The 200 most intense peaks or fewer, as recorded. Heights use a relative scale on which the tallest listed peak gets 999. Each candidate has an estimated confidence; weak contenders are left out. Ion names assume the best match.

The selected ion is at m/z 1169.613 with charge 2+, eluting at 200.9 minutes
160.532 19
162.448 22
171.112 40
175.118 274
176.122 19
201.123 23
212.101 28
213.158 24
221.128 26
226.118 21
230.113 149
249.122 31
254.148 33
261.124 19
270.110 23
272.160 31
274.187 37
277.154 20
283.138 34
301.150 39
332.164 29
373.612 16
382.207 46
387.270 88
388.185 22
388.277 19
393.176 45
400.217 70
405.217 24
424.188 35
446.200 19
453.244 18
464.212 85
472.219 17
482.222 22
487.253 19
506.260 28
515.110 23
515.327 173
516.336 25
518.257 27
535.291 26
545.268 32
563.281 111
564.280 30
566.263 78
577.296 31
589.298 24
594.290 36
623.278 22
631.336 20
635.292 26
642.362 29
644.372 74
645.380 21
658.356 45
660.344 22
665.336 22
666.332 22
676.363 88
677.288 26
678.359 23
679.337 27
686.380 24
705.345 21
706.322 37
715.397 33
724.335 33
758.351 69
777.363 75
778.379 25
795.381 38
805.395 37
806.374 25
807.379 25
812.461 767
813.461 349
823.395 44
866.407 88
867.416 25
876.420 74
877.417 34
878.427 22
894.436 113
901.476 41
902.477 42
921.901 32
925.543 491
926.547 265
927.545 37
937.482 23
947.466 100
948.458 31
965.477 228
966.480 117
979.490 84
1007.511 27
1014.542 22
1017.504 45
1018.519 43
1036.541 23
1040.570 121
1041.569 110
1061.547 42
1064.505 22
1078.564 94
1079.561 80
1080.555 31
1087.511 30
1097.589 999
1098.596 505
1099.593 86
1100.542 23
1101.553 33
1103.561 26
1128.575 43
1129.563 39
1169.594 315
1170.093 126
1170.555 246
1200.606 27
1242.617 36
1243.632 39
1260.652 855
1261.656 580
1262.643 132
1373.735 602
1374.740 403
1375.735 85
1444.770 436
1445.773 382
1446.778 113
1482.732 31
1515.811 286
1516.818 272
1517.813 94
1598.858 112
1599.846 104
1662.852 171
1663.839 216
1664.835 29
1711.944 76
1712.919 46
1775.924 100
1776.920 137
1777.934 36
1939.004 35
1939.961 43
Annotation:
ion	m/z
b2	171.11
y1	175.12
y1 iso1	176.12
internal-TQ-H2O	212.10
internal-LV	213.16
internal-TQ	230.11
b3-H2O	254.15
internal-LM(+15.99)	261.12
b3	272.16
y2	274.19
internal-YL	277.15
internal-ATQ-H2O	283.14
internal-ATQ	301.15
internal-LM(+15.99)A	332.16
b4-H2O	382.21
y3	387.27
y3 iso1	388.28
internal-TQY	393.18
b4	400.22
internal-YLM(+15.99)	424.19
internal-ATQY	464.21
internal-TQYL	506.26
y4	515.33
b5-H2O	545.27
b5	563.28
b5 iso1	564.28
y5	644.37
y5 iso1	645.38
b6-H2O	658.36
b6	676.36
y12-H2O++	678.36
b7-H2O	805.40
b7-NH3	806.37
b7-NH3 iso1	807.38
y7	812.46
y7 iso1	813.46
b7	823.40
b8-H2O	876.42
b8-H2O iso1	877.42
b8-H2O iso2	878.43
b8	894.44
b9-CH4SO	901.48
b9-CH4SO iso1	902.48
y8	925.54
y8 iso1	926.55
y8 iso2	927.55
a9	937.48
b9-H2O	947.47
b9	965.48
b9 iso1	966.48
y9	1040.57
y9 iso1	1041.57
b10	1078.56
b10 iso1	1079.56
b10 iso2	1080.56
y10	1097.59
y10 iso1	1098.60
y10 iso2	1099.59
y11-NH3	1243.63
y11	1260.65
y11 iso1	1261.66
y12	1373.74
y12 iso1	1374.74
y12 iso2	1375.74
y13	1444.77
y13 iso1	1445.77
y13 iso2	1446.78
y14	1515.81
y14 iso1	1516.82
y14 iso2	1517.81
y15-CH4SO	1598.86
y15	1662.85
y16	1775.92
y16 iso1	1776.92
y16 iso2	1777.93
y17	1939.00
Likeliest peptide: VATQYLM(+15.99)AALYGDLPAEQLVR [0.99]
Chemical formula: C105H168N26O32S
Calculated monoisotopic mass: 2337.2039 Da
Intensity explained: 78%
Cleavages seen: 18 of 20
Measured neutral mass: 2337.211 Da

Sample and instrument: Sample details: organism: cyanobacterial consortium (Candidatus Phormidium alkaliphilum with heterotrophic bacteria); material: cell pellet; treatment: 13C-bicarbonate (2% 13C); setting: stirred photobioreactor, 16:8 h light:dark. The peptides result from digestion with trypsin. MS/MS on Q Exactive, fragmentation by HCD.